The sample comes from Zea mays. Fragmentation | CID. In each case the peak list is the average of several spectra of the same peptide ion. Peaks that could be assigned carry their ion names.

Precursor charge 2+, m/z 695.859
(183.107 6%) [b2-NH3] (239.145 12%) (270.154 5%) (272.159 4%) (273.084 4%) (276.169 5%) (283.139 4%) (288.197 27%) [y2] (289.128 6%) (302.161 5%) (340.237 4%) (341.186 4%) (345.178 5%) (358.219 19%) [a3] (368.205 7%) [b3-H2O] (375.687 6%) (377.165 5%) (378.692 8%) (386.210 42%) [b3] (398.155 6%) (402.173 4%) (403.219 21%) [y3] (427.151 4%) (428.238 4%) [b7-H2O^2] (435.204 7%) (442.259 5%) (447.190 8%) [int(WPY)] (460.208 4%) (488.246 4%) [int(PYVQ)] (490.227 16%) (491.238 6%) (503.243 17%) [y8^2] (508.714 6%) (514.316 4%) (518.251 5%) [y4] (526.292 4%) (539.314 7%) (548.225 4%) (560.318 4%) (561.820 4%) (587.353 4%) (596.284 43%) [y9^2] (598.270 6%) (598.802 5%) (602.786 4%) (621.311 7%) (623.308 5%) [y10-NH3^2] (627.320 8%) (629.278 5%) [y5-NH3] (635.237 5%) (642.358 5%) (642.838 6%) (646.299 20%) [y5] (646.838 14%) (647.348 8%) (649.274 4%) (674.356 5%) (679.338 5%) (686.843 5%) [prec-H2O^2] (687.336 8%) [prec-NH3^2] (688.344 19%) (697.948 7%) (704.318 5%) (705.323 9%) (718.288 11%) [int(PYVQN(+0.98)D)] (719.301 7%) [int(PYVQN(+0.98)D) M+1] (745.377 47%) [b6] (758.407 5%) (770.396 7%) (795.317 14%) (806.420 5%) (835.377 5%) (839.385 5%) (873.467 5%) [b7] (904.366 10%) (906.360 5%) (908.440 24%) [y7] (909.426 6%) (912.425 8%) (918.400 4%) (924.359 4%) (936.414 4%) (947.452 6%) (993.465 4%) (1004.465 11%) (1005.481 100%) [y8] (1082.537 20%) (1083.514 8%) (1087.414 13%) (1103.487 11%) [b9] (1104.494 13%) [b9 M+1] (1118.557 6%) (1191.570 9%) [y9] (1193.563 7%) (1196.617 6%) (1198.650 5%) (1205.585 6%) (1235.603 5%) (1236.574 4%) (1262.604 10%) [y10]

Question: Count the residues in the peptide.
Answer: Residues: 11.

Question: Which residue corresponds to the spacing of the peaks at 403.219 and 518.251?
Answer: The gap equals 115.032 and corresponds to asparagine (N) with deamidation, which has a residue mass of 115.027.

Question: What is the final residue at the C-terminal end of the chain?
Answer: R (arginine).

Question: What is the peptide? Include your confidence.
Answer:
1. KAWPYVQN(+0.98)DLR	0.95

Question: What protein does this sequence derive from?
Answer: Oxygen-evolving enhancer protein 3-1, chloroplastic (PSBQ1, Q41048), residues 137 to 147; the same sequence is also encoded elsewhere (other genes: 1).